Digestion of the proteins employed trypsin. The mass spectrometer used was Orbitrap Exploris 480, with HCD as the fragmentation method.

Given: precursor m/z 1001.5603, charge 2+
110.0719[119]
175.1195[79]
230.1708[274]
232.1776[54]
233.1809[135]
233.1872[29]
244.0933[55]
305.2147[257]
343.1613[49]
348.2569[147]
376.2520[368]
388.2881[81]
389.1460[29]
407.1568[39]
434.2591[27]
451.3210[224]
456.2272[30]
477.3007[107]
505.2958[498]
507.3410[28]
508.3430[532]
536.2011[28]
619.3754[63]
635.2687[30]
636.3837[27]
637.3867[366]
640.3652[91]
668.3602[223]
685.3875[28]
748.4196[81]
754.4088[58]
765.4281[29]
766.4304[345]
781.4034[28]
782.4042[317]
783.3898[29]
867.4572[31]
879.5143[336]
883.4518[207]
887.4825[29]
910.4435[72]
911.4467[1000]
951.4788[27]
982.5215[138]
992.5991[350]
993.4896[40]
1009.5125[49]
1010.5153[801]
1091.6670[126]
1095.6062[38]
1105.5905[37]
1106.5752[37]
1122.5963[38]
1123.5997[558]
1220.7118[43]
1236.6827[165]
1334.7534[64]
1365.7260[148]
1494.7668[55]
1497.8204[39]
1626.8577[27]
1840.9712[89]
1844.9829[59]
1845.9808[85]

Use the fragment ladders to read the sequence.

The neutral mass is 2001.106 Da for the 2+ precursor at m/z 1001.5603.

The y series goes from the C-terminus, and its starting value is water plus a proton (19.018):
y1 451.3210: +432.3032 = K(+304.21)
y2 508.3430: +57.0220 = G
y3 637.3867: +129.0437 = E
y4 766.4304: +129.0437 = E
y5 879.5143: +113.0839 = L/I
y6 992.5991: +113.0848 = L/I
y7 1091.6670: +99.0679 = V
y8 1220.7118: +129.0448 = E
y9 1334.7534: +114.0416 = N
y10 1497.8204: +163.0670 = Y
y11 1626.8577: +129.0373 = E
Gap between the last y ion and the whole peptide (MH+): 375.26 = A with the terminal +304.21

b series from the N-terminal end, starting value H+ (1.007):
b1 376.2520: +375.2447 = A with the terminal +304.21
b2 505.2958: +129.0438 = E
b3 668.3602: +163.0644 = Y
b4 782.4042: +114.0440 = N
b5 911.4467: +129.0425 = E
b6 1010.5153: +99.0686 = V
b7 1123.5997: +113.0844 = L/I
b8 1236.6827: +113.0830 = L/I
b9 1365.7260: +129.0433 = E
b10 1494.7668: +129.0408 = E
From the last b ion to the whole peptide (MH+, less water): 489.34 = a mass that would fit G + K(+304.21)

Match = (tmtpro)-AEYNEVLLEEGK(tmtpro), mass (calc.) = 2001.092 Da. Caveat: nothing in these steps tells L from I.

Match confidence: secure
Fragment assignments: int(NE) (244.0933), whole tag (305.2147), int(NEV) (343.1613), a1 (348.2569), b1 (376.2520), int(EYN-H2O) (389.1460), int(EYN) (407.1568), y1 (451.3210), a2 (477.3007), b2 (505.2958), y2 (508.3430), int(EYNE) (536.2011), y3-H2O (619.3754), y3 (637.3867), a3 (640.3652), b3 (668.3602), y4-H2O (748.4196), a4 (754.4088), y4 (766.4304), b4 (782.4042), y5 (879.5143), a5 (883.4518), b5 (911.4467), a6 (982.5215), y6 (992.5991), b6-NH3 (993.4896), b6 (1010.5153), y7 (1091.6670), a7 (1095.6062), b7-H2O (1105.5905), b7-NH3 (1106.5752), b7 (1123.5997), y8 (1220.7118), b8 (1236.6827), y9 (1334.7534), b9 (1365.7260), b10 (1494.7668), y10 (1497.8204), y11 (1626.8577)